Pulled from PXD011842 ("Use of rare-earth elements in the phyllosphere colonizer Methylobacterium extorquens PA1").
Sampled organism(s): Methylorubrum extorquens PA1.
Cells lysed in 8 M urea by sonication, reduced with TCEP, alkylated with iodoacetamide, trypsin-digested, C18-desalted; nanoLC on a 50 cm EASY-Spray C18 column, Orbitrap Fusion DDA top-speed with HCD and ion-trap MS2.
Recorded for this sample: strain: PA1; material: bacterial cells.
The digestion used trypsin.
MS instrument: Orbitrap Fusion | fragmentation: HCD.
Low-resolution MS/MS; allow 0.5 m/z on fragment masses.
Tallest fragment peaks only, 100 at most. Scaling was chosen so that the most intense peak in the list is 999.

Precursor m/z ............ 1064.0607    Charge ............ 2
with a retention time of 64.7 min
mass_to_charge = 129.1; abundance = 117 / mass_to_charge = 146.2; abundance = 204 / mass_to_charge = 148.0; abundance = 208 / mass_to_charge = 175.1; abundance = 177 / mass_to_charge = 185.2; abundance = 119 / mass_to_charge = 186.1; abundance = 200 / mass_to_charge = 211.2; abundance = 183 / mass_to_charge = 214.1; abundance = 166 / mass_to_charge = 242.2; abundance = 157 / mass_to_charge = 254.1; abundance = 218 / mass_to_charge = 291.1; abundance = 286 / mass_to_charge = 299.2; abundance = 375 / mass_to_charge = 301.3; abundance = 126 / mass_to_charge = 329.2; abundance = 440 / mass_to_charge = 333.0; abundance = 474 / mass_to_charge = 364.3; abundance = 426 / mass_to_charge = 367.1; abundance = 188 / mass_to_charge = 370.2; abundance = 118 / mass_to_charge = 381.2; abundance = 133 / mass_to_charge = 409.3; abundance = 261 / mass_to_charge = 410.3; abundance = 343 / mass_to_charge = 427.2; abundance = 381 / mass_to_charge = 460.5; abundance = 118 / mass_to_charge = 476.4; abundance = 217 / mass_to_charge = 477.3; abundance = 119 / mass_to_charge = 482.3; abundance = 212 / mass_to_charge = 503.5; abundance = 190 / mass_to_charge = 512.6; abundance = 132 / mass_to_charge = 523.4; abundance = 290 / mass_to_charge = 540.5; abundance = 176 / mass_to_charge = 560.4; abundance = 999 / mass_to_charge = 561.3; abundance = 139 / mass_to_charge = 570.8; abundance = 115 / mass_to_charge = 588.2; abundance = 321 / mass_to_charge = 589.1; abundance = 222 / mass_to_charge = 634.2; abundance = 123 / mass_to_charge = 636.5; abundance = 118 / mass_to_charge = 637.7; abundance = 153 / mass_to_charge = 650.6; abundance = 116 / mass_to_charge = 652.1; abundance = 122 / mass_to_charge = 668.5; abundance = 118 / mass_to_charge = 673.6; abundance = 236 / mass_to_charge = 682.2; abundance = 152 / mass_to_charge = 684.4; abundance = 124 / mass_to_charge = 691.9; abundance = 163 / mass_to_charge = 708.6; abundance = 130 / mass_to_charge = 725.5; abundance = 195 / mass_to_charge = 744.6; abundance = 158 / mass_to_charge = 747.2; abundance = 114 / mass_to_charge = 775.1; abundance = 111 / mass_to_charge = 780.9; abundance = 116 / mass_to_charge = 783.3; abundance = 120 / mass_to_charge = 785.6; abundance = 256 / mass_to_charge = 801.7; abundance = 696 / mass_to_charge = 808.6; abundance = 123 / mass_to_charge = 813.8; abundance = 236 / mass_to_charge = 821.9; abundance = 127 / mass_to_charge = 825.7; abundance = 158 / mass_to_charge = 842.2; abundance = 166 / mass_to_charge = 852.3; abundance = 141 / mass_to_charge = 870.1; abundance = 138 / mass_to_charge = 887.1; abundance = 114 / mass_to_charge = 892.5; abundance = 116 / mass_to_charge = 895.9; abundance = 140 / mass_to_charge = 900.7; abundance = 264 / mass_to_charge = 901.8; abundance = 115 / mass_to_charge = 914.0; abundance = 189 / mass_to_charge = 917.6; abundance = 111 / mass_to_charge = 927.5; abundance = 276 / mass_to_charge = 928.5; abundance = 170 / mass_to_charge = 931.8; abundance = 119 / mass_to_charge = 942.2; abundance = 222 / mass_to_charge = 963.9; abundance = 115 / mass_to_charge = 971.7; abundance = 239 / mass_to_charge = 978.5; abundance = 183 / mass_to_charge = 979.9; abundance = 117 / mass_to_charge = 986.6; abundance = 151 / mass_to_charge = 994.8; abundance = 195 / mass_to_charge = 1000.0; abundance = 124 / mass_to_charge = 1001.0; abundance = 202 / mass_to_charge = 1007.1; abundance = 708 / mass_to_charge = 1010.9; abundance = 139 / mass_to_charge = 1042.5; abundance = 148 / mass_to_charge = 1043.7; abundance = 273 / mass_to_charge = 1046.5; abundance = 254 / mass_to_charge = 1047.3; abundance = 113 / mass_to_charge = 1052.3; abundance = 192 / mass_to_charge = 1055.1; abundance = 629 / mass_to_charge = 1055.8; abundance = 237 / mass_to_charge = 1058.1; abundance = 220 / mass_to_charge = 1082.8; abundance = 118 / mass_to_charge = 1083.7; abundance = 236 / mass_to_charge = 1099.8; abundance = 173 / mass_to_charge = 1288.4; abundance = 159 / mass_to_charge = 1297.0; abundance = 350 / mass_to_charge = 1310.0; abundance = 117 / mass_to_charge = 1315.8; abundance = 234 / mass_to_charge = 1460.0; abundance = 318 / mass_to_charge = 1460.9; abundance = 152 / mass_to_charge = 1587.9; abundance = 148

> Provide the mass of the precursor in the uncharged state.
Evaluating 2 × (m/z − 1.00728) gives 2126.107 Da.

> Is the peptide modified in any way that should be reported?
None to report.

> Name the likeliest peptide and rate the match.
QIGQIQGSTDQAVGAIGGIGTR (0.99)

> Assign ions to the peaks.
175.1	y1+
333.0	y3+
503.5	y5+
560.4	y6+
673.6	y7+
744.6	y8+
801.7	y9+
900.7	y10+
971.7	y11+
1099.8	y12+
1315.8	y14+
1460.0	y16+
1587.9	y17+
242.2	b2+
299.2	b3+
427.2	b4+
540.5	b5+
668.5	b6+
725.5	b7+
409.3	b4-H2O+
410.3	b4-NH3+
523.4	b5-NH3+
650.6	b6-H2O+
708.6	b7-NH3+
1055.1	parent-H2O++
561.3	y6+ isotope
901.8	y10+ isotope
1460.9	y16+ isotope

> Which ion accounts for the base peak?
m/z 560.4 is labelled y6+, which refers to the last 6 residues (GGIGTR), charge 1+.